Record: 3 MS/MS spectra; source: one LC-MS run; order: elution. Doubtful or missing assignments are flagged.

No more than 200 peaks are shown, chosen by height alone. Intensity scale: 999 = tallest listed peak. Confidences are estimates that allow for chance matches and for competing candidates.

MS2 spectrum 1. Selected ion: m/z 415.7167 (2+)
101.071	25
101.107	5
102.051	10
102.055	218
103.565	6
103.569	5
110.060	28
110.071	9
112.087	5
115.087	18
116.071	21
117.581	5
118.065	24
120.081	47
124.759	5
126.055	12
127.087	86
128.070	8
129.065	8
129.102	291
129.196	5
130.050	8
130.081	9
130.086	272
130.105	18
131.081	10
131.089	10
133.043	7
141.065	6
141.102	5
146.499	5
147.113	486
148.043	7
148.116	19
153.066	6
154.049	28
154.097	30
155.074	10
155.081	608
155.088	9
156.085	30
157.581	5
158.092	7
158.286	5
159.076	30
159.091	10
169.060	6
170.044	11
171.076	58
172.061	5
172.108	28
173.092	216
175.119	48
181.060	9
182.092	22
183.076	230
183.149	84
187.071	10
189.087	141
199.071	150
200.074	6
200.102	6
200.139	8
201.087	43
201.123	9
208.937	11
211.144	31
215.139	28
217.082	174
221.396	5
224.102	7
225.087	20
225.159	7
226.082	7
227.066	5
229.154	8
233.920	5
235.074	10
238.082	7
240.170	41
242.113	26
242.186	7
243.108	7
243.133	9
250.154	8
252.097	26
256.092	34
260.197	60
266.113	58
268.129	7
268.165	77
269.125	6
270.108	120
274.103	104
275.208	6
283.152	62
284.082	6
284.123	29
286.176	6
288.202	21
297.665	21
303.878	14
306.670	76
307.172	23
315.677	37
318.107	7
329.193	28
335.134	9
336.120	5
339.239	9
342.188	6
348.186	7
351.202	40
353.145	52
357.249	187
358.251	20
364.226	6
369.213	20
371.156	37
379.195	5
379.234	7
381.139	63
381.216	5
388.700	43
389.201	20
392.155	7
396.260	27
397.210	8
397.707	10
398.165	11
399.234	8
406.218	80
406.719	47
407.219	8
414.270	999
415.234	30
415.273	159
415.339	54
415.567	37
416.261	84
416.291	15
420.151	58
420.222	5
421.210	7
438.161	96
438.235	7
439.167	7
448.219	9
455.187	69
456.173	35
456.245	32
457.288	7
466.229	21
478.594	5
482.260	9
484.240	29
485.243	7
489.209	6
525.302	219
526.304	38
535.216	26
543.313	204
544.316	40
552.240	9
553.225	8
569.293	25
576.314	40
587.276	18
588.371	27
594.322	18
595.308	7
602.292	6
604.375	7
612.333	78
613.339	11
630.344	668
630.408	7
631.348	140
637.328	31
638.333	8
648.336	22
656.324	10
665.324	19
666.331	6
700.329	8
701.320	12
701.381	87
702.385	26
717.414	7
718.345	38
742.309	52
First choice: EAPKEEK (60%)
Precursor neutral mass: 829.419 Da
Marked peaks:
Imm-K 101.11
a1 102.06
y1-H2O 129.10
y1-NH3 130.09
y1-NH3 13C 131.09
y1 147.11
y1 13C 148.12
a2 173.09
b2-H2O 183.08
b2 201.09
y5-H2O^2 306.67
y5-H2O^2 13C 307.17
y5^2 315.68
y6-H2O^2 342.19
internal PKEE 484.24
internal PKEE 13C 485.24
y5-H2O 612.33
y5-H2O 13C 613.34
y5 630.34
y5 13C 631.35
y6 701.38
y6 13C 702.39

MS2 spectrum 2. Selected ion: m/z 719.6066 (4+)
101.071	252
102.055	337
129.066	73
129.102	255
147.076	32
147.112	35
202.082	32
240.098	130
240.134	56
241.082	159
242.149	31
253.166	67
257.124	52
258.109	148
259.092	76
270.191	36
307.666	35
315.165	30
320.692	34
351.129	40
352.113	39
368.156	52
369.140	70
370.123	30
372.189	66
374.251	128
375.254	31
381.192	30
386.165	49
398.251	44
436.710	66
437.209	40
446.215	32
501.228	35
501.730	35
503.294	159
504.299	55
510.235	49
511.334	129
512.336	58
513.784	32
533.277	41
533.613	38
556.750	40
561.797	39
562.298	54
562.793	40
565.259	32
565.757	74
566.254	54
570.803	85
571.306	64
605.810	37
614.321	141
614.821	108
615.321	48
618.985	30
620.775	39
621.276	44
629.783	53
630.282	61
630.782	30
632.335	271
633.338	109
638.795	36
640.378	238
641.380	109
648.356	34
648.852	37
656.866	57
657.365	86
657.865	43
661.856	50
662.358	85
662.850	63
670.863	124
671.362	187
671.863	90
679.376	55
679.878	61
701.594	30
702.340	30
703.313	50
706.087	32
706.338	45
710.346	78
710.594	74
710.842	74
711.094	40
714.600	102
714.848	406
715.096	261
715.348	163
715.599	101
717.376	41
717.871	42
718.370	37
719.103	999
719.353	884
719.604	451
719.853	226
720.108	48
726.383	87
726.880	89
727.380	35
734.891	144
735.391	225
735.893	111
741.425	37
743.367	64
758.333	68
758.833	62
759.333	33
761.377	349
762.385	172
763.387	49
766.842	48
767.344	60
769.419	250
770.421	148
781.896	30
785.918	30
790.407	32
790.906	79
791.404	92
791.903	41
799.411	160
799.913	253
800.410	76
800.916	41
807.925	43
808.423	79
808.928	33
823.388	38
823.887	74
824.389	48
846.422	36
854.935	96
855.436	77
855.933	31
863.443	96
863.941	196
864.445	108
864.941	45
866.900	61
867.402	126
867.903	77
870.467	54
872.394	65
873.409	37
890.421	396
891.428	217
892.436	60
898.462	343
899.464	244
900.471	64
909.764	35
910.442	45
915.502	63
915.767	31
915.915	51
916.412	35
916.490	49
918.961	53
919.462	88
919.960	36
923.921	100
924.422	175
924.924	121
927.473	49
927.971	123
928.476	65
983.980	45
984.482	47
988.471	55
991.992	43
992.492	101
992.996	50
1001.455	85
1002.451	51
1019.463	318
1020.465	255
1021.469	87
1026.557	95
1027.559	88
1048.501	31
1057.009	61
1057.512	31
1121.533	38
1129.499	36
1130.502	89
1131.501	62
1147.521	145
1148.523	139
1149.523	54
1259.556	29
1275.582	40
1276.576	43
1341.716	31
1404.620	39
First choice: not identified
Precursor neutral mass: 2874.397 Da

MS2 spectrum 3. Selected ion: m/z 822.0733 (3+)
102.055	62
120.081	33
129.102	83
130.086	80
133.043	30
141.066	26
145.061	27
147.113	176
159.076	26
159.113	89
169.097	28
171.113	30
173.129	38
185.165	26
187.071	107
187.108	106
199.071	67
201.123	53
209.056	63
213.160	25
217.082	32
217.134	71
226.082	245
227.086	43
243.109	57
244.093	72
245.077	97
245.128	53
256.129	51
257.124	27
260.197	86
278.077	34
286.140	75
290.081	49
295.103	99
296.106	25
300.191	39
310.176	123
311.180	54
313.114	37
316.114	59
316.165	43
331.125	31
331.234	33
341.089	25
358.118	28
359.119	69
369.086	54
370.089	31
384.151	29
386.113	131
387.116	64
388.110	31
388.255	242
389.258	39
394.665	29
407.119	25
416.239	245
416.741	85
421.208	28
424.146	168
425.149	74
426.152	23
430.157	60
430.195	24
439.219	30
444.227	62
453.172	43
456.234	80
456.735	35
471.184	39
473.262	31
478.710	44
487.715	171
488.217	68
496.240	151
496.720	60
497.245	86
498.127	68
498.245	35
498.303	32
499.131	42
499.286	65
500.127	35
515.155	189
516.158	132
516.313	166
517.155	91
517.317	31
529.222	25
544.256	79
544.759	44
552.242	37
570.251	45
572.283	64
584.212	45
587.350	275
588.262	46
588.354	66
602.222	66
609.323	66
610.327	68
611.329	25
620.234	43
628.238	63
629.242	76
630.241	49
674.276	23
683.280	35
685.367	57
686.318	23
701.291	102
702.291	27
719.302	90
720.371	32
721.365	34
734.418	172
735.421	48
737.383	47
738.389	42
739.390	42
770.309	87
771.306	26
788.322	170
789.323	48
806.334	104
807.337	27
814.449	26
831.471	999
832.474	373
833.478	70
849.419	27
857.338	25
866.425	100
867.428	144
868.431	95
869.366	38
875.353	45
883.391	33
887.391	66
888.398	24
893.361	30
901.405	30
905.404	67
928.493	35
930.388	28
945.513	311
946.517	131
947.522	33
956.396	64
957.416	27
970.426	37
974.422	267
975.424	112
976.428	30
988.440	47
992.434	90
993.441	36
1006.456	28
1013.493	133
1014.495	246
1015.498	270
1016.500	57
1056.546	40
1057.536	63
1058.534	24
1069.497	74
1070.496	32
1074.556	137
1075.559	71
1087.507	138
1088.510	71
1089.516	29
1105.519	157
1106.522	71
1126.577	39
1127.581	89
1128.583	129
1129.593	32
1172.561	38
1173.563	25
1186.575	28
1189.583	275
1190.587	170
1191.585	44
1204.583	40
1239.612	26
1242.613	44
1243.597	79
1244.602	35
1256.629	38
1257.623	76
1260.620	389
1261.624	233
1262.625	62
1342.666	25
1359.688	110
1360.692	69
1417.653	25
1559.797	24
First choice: not identified
Precursor neutral mass: 2463.198 Da

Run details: The sample material stems from Homo sapiens. Sample conditions: material: right atrium biopsy; clinical group: mitral valve regurgitation; fraction: 7. Enzyme: trypsin. For these measurements the instrument was Q Exactive and fragmentation was done by HCD.